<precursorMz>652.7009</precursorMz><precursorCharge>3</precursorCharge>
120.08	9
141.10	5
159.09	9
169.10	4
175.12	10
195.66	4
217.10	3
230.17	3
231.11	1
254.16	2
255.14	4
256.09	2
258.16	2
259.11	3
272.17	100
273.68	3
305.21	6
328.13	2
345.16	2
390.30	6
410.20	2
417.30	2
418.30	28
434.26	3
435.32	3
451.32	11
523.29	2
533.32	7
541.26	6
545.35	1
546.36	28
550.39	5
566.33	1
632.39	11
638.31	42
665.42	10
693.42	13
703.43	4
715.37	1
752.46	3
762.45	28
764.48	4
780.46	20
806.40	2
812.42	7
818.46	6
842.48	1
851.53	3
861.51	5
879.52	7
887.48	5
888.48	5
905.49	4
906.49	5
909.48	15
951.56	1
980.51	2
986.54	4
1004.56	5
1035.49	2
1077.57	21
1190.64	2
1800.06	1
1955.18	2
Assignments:
ion	m/z
y1	175.12
y2	272.17
y6	715.37
y7	812.42
y8	909.48
y9	980.51
y10	1077.57
b1	418.30
b2	546.36
b3	693.42
b4	780.46
b5	879.52
y2-H2O	254.16
y2-NH3	255.14
b4-H2O	762.45
b5-H2O	861.51
a1	390.30
a4	752.46
a5	851.53
int. PA-CO	141.10
int. PA	169.10
int. PPSQ	410.20
int. PPSQL	523.29
int. PSQLD	541.26
int. PPSQLD	638.31
imm F	120.08
whole tag	305.21
Peptide call: (+304.21)-IQFSVPAPPSQLDPR, probability 0.99
Mods: a TMTpro tag on the N-terminus; Formula: C83[13C]7H143N21[15N]2O25; Monoisotopic mass: 1955.0801 Da; Error: +0.4 ppm; Share of listed intensity explained: 73%; Bonds covered: 11 of 14; Species: Mus musculus
Probably mixed in: (+304.21)-EVVADSVWVDVK(+304.21) (3+, m/z 652.04): y1 451.32, b2 533.32, y2 550.39, b3 632.39, y3 665.42, b4 703.43, y4 764.48, b5 818.46, b6 905.49, b7 1004.56, b8 1190.64

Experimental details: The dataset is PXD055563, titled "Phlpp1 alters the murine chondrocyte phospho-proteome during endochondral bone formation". Derived from Mus musculus. Experimental condition: material: chondrocytes; extract: total protein (unenriched); fraction: 12. enzyme=trypsin. Measured on Orbitrap Fusion Lumos.